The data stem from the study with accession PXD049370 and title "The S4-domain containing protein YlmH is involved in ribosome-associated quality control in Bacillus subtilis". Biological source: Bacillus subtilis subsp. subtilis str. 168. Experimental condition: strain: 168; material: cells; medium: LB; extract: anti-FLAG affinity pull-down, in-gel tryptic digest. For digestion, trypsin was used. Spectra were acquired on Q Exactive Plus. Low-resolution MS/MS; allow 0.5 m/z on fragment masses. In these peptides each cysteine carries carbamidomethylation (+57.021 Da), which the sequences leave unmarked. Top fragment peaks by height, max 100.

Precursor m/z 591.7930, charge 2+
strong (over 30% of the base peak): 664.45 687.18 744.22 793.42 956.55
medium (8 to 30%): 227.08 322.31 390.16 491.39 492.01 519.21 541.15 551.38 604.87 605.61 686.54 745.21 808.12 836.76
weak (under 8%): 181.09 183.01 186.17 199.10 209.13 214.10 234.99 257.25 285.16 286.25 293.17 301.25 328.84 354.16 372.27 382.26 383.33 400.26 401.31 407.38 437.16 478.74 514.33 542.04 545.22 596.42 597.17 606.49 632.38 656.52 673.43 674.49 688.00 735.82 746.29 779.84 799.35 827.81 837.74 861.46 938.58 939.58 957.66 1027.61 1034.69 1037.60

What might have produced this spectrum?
{"(ac)-LAYEINDFR": "fairly high"}

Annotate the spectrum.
{"199.10": "a_2", "209.13": "b_2-H2O", "227.08": "b_2", "322.31": "y_2", "390.16": "b_3", "437.16": "y_3", "491.39": "a_4", "514.33": "y_8++", "519.21": "b_4", "551.38": "y_4", "632.38": "b_5", "664.45": "y_5", "793.42": "y_6", "861.46": "b_7", "939.58": "y_7-NH3", "956.55": "y_7", "957.66": "y_7 iso1"}